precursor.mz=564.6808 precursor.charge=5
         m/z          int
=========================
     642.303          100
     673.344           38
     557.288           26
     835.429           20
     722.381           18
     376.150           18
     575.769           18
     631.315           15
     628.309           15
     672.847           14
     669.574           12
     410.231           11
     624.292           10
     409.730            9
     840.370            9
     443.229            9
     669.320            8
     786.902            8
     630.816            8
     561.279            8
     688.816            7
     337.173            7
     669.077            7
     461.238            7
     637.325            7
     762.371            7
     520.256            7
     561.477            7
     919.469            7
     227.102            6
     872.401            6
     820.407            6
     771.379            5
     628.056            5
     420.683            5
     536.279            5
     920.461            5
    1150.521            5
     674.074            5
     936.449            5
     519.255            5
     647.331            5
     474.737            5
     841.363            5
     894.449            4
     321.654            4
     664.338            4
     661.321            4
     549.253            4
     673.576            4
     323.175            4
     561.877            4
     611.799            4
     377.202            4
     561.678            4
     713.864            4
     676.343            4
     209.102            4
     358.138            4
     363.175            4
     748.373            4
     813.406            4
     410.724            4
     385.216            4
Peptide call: [-17.0265]-QAKPQHFQSDPEVASLPRRDGDTEK
How sure: probable
Alternatives: none
Modified residues: cyclisation to pyroglutamate on the N-terminus
Formula: C120H187N37O42
Calculated monoisotopic mass: 2818.3634 Da
Share of listed intensity explained: 41%
Bond coverage: 11 of 24
Source protein: Sal-like protein 1 (SALL1, Q9NSC2)
Measured neutral mass: 2818.368 Da
Residues the ladder does not order: Q1-Q5, S9-D10, S15-D20, G21-D22, T23-K25
Fragment matches: 337.173: b6++, 363.175: internal-PQH, 377.202: y3, 474.737: b8++, 519.255: b5-NH3, 536.279: b5, 549.253: y5, 557.288: y15+++, 561.279: prec-NH3^5, 561.477: prec-NH3^5 iso1, 561.678: prec-NH3^5 iso2, 561.877: prec-NH3^5 iso3, 575.769: b10++, 624.292: b11++, 637.325: y11++, 664.338: y12-NH3++, 672.847: y12++, 673.344: b6, 688.816: b12++, 713.864: y13-NH3++, 722.381: y13++, 786.902: y14++, 820.407: b7, 835.429: y15++, 936.449: y17++, 1150.521: b10

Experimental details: Sample origin: Homo sapiens. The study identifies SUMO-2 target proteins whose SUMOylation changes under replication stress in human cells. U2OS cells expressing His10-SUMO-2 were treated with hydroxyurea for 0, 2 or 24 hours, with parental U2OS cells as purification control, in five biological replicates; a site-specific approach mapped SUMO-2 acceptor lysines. Experimental condition: strain: U2OS; treatment: untreated; time: 0 h; extract: His10-SUMO-2 conjugate purification (denaturing). Protein cleavage by trypsin. Ions fragmented via HCD.